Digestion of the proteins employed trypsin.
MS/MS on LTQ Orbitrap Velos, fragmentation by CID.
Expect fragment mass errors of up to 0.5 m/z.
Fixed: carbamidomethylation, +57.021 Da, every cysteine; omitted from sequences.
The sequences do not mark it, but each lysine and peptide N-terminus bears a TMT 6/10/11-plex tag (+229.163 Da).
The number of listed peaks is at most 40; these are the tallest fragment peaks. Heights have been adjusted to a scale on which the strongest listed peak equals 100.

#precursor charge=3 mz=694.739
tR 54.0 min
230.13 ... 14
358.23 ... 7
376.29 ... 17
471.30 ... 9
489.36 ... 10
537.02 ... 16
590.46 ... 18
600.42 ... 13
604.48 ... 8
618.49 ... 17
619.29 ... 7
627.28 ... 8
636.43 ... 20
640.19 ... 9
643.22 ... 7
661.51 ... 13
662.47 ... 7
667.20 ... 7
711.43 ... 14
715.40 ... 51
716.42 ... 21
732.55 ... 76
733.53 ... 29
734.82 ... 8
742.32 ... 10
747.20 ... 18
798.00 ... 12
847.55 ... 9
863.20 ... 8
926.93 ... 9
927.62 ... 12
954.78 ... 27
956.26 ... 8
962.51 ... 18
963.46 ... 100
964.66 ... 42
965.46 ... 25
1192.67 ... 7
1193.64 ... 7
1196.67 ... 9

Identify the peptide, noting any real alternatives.
GALEDKYDAATLK
Posterior probability: 99%

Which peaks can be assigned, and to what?
b2	358.23
y1	376.29
b3	471.30
y2	489.36
b6++	537.02
y3	590.46
b4	600.42
b7++	618.49
y4	661.51
y4 M+1	662.47
b9++	711.43
b5	715.40
b5 M+1	716.42
y5	732.55
y5 M+1	733.53
y9++	742.32
b10++	747.20
y6	847.55
y11++	863.20

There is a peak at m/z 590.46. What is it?
The identity of the m/z 590.46 peak is y3: the last 3 residues (TLK), charge 1+.